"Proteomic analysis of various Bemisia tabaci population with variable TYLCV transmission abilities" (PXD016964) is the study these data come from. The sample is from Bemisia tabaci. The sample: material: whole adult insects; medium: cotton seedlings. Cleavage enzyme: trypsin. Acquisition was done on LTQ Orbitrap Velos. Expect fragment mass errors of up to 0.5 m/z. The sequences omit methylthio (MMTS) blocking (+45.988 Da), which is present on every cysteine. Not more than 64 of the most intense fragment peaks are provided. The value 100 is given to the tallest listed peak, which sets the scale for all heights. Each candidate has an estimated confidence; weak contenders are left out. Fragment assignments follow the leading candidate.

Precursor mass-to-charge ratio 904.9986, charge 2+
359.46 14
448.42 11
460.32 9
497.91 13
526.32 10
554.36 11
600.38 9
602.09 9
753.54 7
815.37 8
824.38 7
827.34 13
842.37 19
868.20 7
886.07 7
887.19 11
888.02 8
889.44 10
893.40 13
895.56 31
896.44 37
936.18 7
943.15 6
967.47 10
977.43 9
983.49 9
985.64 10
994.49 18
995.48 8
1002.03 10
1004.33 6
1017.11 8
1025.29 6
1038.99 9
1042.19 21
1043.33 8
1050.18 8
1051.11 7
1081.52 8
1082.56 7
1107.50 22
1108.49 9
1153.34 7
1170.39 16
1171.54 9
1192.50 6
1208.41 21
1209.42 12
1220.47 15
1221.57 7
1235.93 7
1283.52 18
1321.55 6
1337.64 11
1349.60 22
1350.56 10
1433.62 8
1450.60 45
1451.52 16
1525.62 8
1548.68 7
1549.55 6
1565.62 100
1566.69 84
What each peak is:
600.38: y5
842.37: y7 +NQ
1042.19: y9 +EA
1170.39: y10 +Q
1283.52: y11 +L
1566.69: y14 +IAV
526.32: b5
967.47: b9
1081.52: b10 +N
1337.64: b12 +QQ
1450.60: b13 +I
1565.62: b14 +D
824.38: y7-H2O
1025.29: y9-NH3
1153.34: y10-NH3
1192.50: b11-NH3
1433.62: b13-NH3
895.56: precursor-H2O++
1043.33: y9 isotope
1082.56: b10 isotope
1171.54: y10 isotope
1451.52: b13 isotope
Top hit: ELIAVLQEANQQIDPK [probable]
Error: +8.1 ppm
Intensity explained: 50%
Backbone bonds with an ion: 10 of 15
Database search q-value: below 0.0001
From protein: RNA helicase (BEMITA_LOCUS7489, A0A9P0AC14)
Position in protein: 472-487
Protein's organism: Bemisia tabaci
Observed mass: 1807.983 Da